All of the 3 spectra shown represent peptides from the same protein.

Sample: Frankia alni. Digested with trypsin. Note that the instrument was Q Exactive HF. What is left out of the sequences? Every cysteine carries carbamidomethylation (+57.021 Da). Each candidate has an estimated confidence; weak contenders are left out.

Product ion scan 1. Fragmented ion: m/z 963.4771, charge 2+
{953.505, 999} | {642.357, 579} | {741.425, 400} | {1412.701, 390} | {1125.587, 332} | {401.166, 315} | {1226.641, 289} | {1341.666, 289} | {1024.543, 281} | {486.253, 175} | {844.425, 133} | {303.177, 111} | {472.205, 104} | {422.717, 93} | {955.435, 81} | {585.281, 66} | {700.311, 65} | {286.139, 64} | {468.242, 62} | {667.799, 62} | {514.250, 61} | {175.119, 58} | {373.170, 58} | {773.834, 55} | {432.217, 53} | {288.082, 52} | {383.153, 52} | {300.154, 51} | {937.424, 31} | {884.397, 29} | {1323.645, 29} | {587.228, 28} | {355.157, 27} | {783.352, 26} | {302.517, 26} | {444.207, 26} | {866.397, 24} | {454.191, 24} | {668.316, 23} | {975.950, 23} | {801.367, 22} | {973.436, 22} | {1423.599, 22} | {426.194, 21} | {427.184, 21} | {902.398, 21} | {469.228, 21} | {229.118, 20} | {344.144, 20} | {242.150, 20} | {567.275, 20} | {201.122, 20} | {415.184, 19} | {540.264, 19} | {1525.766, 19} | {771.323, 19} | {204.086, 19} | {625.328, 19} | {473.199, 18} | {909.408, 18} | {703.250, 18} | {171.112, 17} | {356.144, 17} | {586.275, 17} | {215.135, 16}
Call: LGDDIADTTAPDVPIEQR
Reliability: 99%
Other contenders: none found
Interpreted peaks:
m/z 175.12: y(1)+
m/z 303.18: y(2)+
m/z 432.22: y(3)+
m/z 642.36: y(5)+
m/z 741.43: y(6)+
m/z 953.51: y(8)+
m/z 1024.54: y(9)+
m/z 1125.59: y(10)+
m/z 1226.64: y(11)+
m/z 1341.67: y(12)+
m/z 1412.70: y(13)+
m/z 171.11: b(2)+
m/z 286.14: b(3)+
m/z 401.17: b(4)+
m/z 514.25: b(5)+
m/z 585.28: b(6)+
m/z 700.31: b(7)+
m/z 801.37: b(8)+
m/z 973.44: b(10)+
m/z 625.33: y(5)-NH3+
m/z 1323.65: y(12)-H2O+
m/z 383.15: b(4)-H2O+
m/z 567.28: b(6)-H2O+
m/z 783.35: b(8)-H2O+
m/z 884.40: b(9)-H2O+
m/z 955.44: b(10)-H2O+
m/z 373.17: a(4)+
m/z 486.25: a(5)+
m/z 201.12: int. DI-CO
m/z 229.12: int. DI
m/z 288.08: int. GDD
m/z 300.15: int. DIA
m/z 344.14: int. DDI
m/z 415.18: int. DDIA
m/z 468.24: int. PIEQ

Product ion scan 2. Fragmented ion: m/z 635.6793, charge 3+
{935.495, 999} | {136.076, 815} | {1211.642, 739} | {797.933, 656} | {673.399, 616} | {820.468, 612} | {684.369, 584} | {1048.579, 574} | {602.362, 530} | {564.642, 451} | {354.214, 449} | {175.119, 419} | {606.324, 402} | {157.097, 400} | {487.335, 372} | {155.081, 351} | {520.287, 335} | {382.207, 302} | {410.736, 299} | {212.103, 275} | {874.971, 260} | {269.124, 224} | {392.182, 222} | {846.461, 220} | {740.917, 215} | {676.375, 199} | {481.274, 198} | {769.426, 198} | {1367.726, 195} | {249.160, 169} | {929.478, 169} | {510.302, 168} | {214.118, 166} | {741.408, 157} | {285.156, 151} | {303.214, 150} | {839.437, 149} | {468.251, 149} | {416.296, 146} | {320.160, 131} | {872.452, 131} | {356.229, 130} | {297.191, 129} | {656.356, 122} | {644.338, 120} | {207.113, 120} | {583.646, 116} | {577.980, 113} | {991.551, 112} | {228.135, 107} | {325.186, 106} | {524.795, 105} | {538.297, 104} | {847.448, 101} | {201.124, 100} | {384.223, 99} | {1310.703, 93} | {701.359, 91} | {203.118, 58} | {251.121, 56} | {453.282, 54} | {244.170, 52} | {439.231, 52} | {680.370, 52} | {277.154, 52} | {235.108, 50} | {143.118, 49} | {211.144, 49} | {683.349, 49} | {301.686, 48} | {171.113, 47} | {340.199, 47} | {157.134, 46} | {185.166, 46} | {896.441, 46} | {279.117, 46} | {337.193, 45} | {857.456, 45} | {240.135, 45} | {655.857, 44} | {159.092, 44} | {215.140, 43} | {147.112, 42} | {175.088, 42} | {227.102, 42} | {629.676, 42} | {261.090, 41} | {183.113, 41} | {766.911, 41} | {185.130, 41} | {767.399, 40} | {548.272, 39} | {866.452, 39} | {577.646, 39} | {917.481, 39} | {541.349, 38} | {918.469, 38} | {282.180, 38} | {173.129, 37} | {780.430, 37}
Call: GVGPGGLGVYLDFADAIKR
Reliability: 99%
Other contenders: none found
Interpreted peaks:
m/z 175.12: y(1)+
m/z 303.21: y(2)+
m/z 416.30: y(3)+
m/z 487.34: y(4)+
m/z 244.17: y(4)++
m/z 602.36: y(5)+
m/z 301.69: y(5)++
m/z 673.40: y(6)+
m/z 820.47: y(7)+
m/z 410.74: y(7)++
m/z 935.50: y(8)+
m/z 468.25: y(8)++
m/z 1048.58: y(9)+
m/z 524.80: y(9)++
m/z 1211.64: y(10)+
m/z 606.32: y(10)++
m/z 1310.70: y(11)+
m/z 655.86: y(11)++
m/z 1367.73: y(12)+
m/z 684.37: y(12)++
m/z 740.92: y(13)++
m/z 769.43: y(14)++
m/z 797.93: y(15)++
m/z 846.46: y(16)++
m/z 564.64: y(16)+++
m/z 874.97: y(17)++
m/z 583.65: y(17)+++
m/z 157.10: b(2)+
m/z 214.12: b(3)+
m/z 538.30: b(7)+
m/z 857.46: b(10)+
m/z 917.48: y(8)-H2O+
m/z 918.47: y(8)-NH3+
m/z 866.45: y(17)-NH3++
m/z 520.29: b(7)-H2O+
m/z 676.38: b(9)-H2O+
m/z 839.44: b(10)-H2O+
m/z 510.30: a(7)+
m/z 629.68: p-H2O+++
m/z 143.12: int. GL-CO
m/z 155.08: int. GP
m/z 157.13: int. AI-CO
m/z 171.11: int. GL
m/z 185.13: int. AI
m/z 212.10: int. GPG
m/z 228.14: int. GGL
m/z 249.16: int. YL-CO
m/z 269.12: int. GPGG
m/z 277.15: int. YL
m/z 285.16: int. GGLG
m/z 320.16: int. GVY
m/z 325.19: int. PGGL
m/z 382.21: int. PGGLG
m/z 392.18: int. YLD
m/z 481.27: int. PGGLGV
m/z 136.08: Y immonium

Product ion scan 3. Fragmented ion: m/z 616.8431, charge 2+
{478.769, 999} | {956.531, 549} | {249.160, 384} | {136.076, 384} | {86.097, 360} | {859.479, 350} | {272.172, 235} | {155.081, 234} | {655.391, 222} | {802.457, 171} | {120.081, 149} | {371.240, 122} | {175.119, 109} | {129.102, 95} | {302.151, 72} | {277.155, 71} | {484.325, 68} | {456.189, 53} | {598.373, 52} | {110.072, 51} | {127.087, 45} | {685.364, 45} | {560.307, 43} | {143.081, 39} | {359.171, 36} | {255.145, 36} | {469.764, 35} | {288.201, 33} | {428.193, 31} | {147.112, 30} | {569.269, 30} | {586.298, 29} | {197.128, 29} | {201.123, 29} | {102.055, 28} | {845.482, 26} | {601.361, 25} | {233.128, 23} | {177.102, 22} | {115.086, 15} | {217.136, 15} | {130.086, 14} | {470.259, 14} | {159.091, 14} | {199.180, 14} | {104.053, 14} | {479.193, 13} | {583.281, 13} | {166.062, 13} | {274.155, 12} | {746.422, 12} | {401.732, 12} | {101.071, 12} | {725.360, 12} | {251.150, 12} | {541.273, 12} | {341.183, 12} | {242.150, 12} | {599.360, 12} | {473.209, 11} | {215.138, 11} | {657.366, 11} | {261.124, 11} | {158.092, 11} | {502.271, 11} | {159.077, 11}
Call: IYPGFGNLVPR
Reliability: 99%
Other contenders: none found
Interpreted peaks:
m/z 175.12: y(1)+
m/z 272.17: y(2)+
m/z 371.24: y(3)+
m/z 484.33: y(4)+
m/z 598.37: y(5)+
m/z 655.39: y(6)+
m/z 802.46: y(7)+
m/z 401.73: y(7)++
m/z 859.48: y(8)+
m/z 956.53: y(9)+
m/z 478.77: y(9)++
m/z 560.31: y(10)++
m/z 277.16: b(2)+
m/z 158.09: y(1)-NH3+
m/z 255.15: y(2)-NH3+
m/z 470.26: y(9)-NH3++
m/z 249.16: a(2)+
m/z 127.09: int. PG-CO
m/z 155.08: int. PG
m/z 197.13: int. VP
m/z 233.13: int. YP-CO
m/z 261.12: int. YP
m/z 302.15: int. PGF
m/z 359.17: int. PGFG
m/z 586.30: int. PGFGNL
m/z 86.10: L/I immonium
m/z 120.08: F immonium
m/z 136.08: Y immonium

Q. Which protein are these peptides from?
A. succinate dehydrogenase (sdhA, Q0RE27).

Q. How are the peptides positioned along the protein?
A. LGDDIADTTAPDVPIEQR (6-23), IYPGFGNLVPR (328-338), GVGPGGLGVYLDFADAIKR (354-372).

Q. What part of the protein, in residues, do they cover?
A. 7%, that is 48 of 645 residues.